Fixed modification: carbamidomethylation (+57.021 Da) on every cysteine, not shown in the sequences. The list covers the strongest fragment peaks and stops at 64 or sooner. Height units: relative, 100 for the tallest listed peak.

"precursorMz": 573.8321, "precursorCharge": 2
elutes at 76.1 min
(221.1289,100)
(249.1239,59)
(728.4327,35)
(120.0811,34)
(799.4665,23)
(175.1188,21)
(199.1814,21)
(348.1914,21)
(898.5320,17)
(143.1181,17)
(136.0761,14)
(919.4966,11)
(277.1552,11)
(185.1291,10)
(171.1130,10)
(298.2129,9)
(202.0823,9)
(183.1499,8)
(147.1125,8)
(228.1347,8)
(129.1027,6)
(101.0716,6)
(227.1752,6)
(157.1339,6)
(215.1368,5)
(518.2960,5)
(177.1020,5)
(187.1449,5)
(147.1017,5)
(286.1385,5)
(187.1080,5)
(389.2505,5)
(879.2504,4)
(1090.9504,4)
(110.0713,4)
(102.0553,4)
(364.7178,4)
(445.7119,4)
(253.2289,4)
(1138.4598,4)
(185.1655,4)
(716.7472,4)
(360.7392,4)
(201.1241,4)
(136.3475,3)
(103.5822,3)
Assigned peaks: y1 +R at 175.1188 | y3 +TI at 389.2505 | y4 +E at 518.2960 | y6 +PL at 728.4327 | y6 2+ at 364.7178 | y7 +A at 799.4665 | y8 +V at 898.5320 | b2 +TF at 249.1239 | b3 +V at 348.1914 | a2 at 221.1289 | int VA-CO at 143.1181 | int VA at 171.1130 | int TI-CO at 187.1449 | int TI at 215.1368 | Imm-E at 102.0553 | Imm-F at 120.0811
Rank 1: TFVAPLETIR (very strong)
Calculated monoisotopic mass: 1145.6445 Da
Share of listed intensity explained: 65%
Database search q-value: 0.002

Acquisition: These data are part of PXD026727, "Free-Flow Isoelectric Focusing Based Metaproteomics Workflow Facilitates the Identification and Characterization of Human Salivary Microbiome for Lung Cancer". A metaproteomics workflow combining differential centrifugation, filtration and free-flow isoelectric focusing (FFIEF) was developed to reduce host interference and enrich low-abundant bacteria in saliva. Pooled saliva microbiome samples from healthy subjects and lung cancer patients were fractionated into 8 FFIEF fractions and compared to characterise lung cancer-associated bacteria and functions. Digestion of the proteins employed trypsin. Run on Q Exactive Plus, fragmented with HCD.